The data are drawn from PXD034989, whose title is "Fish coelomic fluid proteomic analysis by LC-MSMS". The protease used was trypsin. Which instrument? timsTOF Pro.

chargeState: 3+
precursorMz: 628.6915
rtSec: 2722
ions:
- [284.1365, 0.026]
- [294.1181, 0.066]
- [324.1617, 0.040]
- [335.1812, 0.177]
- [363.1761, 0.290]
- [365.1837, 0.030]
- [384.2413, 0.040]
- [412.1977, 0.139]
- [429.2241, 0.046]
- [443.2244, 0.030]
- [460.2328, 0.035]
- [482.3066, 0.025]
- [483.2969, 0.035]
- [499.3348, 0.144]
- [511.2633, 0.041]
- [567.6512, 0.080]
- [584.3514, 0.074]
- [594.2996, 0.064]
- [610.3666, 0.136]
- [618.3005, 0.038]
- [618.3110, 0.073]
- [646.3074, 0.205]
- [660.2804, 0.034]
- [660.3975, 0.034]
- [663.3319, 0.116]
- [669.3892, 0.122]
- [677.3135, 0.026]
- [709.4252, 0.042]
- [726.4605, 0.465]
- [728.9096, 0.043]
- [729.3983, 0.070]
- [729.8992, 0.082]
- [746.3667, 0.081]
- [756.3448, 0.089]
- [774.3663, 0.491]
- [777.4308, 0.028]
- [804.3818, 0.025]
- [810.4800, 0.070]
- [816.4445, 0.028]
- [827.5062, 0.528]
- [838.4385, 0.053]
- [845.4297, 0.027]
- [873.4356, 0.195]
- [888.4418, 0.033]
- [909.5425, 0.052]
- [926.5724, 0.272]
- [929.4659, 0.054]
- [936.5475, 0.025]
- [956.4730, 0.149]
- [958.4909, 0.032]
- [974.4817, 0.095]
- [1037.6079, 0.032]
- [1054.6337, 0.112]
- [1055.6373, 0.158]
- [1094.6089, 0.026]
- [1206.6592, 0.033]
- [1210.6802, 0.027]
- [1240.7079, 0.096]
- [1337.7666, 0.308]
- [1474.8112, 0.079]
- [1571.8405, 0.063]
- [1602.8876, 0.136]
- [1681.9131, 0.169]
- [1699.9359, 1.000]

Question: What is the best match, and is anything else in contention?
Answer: AIPGAHPWQVTVQVRPK (confidence 99%)

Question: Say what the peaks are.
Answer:
284.14: int. PW
363.18: int. PGAH
412.20: int. PWQ
460.23: int. PGAHP
482.31: y4-17
499.33: y4
511.26: int. PWQV
610.37: y5-17
646.31: int. PGAHPW
669.39: y11(2+)
709.43: y6-17
726.46: y6
728.91: y12-18(2+)
729.40: y12-17(2+)
729.90: y12-17(2+) iso1
810.48: y7-17
827.51: y7
909.54: y8-17
926.57: y8
958.49: b9
1037.61: y9-17
1054.63: y9
1240.71: y10
1337.77: y11
1474.81: y12
1602.89: y14
1681.91: y15-18
1699.94: y15

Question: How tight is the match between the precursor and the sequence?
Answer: Compared with the calculated m/z (628.6916), the error amounts to -0.2 ppm.

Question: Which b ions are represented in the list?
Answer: b9.

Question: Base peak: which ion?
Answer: m/z 1699.9359 = y15; the last 15 residues (PGAHPWQVTVQVRPK), charge 1+.